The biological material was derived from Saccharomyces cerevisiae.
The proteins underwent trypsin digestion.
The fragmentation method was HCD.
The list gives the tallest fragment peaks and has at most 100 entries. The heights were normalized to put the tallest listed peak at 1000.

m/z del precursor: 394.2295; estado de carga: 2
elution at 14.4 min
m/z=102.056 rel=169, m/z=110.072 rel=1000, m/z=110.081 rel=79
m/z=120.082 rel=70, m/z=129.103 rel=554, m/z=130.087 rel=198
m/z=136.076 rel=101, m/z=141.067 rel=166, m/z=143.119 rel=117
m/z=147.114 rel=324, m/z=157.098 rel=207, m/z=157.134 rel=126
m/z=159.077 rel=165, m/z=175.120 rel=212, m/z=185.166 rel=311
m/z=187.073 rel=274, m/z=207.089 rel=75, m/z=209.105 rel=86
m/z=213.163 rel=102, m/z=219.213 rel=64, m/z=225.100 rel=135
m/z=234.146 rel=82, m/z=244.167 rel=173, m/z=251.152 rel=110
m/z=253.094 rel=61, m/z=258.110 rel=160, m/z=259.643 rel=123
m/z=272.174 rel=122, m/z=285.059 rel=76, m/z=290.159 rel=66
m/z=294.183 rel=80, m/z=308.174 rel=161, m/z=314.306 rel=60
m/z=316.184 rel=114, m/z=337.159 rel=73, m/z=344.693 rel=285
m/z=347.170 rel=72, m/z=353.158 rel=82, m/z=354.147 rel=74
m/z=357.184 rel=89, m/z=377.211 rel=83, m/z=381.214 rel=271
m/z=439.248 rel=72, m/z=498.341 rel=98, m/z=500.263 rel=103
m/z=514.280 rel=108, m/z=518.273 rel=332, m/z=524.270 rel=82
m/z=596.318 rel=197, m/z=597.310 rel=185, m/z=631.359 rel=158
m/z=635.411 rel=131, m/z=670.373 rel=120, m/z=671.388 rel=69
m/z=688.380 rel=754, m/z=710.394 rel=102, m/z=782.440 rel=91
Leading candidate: VGLHSFK
ID confidence: firm, 99%
Competing matches: nothing close
PTMs: none
Bond coverage: 6 of 6
Protein: Large ribosomal subunit protein uL16m (MRPL16, P38064)
Location: 187-193
Protein's organism: Saccharomyces cerevisiae
Residues whose order the peaks leave open: none
Assigned peaks:
imm. H: 110.07
imm. F: 120.08
a2: 129.10
y1-NH3: 130.09
y1: 147.11
b2: 157.10
HS-H2O internal: 207.09
HS internal: 225.10
LH internal: 251.15
y4^2+: 259.64
y2: 294.18
GLH internal: 308.17
y5^2+: 316.18
y6^2+: 344.69
y3: 381.21
y4-H2O: 500.26
y4: 518.27
y5: 631.36
y6-H2O: 670.37
y6: 688.38